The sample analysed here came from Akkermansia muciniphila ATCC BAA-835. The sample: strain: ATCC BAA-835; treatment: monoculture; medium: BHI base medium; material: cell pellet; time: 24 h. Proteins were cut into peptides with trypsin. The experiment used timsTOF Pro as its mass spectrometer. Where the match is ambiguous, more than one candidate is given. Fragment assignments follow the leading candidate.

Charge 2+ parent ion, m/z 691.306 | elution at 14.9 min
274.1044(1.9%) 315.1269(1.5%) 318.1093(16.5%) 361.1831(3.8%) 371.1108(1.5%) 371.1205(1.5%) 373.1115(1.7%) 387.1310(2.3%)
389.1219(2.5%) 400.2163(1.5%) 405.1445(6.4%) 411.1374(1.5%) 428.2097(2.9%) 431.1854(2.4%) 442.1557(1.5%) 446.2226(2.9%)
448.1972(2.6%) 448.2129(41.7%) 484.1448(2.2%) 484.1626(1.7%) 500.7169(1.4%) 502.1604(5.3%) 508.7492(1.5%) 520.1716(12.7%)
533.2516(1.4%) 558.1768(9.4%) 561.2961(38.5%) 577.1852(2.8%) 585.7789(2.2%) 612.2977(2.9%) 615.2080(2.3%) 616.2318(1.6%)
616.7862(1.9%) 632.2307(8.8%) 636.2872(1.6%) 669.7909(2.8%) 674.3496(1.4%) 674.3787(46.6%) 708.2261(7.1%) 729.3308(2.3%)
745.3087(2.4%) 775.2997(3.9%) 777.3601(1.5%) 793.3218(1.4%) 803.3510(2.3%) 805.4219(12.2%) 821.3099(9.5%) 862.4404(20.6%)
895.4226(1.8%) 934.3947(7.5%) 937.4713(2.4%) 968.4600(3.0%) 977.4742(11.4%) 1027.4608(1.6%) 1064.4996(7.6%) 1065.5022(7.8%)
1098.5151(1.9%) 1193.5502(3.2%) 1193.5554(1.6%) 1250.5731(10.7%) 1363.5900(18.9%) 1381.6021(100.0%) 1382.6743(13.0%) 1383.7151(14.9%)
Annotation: p at 1381.60; y(6) at 674.38; y(4) at 448.21; y(5) at 561.30; y(8) at 862.44; b(3) at 318.11; b(5) at 520.17; y(7) at 805.42; y(9) at 977.47; y(12) at 1250.57; b(8) at 821.31; y(10) 13C at 1065.50; y(10) at 1064.50; b(9) at 934.39; b(7) at 708.23; b(4) at 405.14; b(5)-H2O at 502.16; y(3) at 361.18; y(11) at 1193.55; b(6) at 577.19; y(4)-NH3 at 431.19; b(4)-H2O at 387.13; GES internal at 274.10; y(12)-H2O++ at 616.79; a(8) at 793.32
Best match: MGESDGMLISADR
Reliability: confident, 99%
Alternatives: -
Calculated monoisotopic mass: 1380.6014 Da; Cleavages seen: 10 of 12; Observed mass: 1380.597 Da; Residues whose order the peaks leave open: A11-R13